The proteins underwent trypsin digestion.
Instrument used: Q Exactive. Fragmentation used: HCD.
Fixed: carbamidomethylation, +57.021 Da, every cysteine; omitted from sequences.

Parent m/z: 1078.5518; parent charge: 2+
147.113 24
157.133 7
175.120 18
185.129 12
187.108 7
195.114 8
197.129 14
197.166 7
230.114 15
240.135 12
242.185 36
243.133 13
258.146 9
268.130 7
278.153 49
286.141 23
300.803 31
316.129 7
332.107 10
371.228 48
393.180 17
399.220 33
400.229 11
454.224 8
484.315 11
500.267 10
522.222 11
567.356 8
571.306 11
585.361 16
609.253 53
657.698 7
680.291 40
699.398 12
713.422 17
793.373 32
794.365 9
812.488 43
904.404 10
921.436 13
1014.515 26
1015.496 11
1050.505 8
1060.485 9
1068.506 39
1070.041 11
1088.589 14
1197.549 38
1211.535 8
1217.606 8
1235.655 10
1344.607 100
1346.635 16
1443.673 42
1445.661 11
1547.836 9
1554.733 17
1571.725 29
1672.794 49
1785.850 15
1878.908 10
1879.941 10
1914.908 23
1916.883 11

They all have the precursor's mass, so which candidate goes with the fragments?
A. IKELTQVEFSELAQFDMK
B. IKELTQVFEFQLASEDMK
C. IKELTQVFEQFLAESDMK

Candidate B.

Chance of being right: 99%
What each peak is: 1344.607: y11; 609.253: y5; 278.153: y2; 1672.794: y14; 371.228: b3; 812.488: b7; 1443.673: y12; 680.291: y6; 1068.506: y9; 1197.549: y10; 242.185: b2; 793.373: y7; 1571.725: y13; 147.113: y1; 1914.908: y16; 1554.733: y13-NH3; 393.180: y3; 713.422: b6; 585.361: b5; 230.114: internal TQ; 1785.850: y15; 1088.589: b9; 921.436: y8; 243.133: internal EL; 240.135: internal KE-H2O; 185.129: internal LA; 484.315: b4; 522.222: y4; 1070.041: p-NH3(2+); 332.107: internal SED; 1235.655: b10; 904.404: y8-NH3; 1547.836: b13; 258.146: internal KE; 1050.505: y9-H2O; 567.356: b5-H2O; 157.133: internal LA-CO